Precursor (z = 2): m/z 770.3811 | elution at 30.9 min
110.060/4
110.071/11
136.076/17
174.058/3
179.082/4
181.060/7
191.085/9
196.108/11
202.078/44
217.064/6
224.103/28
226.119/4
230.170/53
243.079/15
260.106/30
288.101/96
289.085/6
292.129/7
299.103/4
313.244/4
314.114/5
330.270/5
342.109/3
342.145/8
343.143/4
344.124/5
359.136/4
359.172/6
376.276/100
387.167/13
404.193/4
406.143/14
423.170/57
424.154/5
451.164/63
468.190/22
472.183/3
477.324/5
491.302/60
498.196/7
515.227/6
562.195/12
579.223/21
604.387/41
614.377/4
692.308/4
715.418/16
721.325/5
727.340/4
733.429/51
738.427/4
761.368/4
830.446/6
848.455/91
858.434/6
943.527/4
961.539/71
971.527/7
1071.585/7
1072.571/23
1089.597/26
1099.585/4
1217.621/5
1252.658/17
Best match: (+42.01)-MNYQLDEIDK(+229.16)
Certainty: 99%
Mods: acetylation on the N-terminus and a TMT 6/10/11-plex tag on K10
Formula: C64[13C]4H107N14[15N]O23S
Theoretical neutral mass: 1538.7490 Da
Precursor mass error: -0.8 ppm
Precursor neutral mass: 1538.748 Da
Fragment ions:
136.076	Y immonium
174.058	b1
230.170	cleaved tag
260.106	a2
288.101	b2
292.129	internal YQ
376.276	y1
423.170	a3
451.164	b3
491.302	y2
562.195	b4-17
579.223	b4
604.387	y3
692.308	b5
715.418	y4-18
733.429	y4
830.446	y5-18
848.455	y5
943.527	y6-18
961.539	y6
1071.585	y7-18
1072.571	y7-17
1089.597	y7
1252.658	y8

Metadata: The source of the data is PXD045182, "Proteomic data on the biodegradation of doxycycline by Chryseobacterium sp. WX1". Source organism: Chryseobacterium sp. P567. Recorded for this sample: strain: WX1; material: cells; time: 24 h; medium: doxycycline degradation medium. The sample was digested using trypsin. The instrument in this experiment was Orbitrap Exploris 480; ions were fragmented by HCD.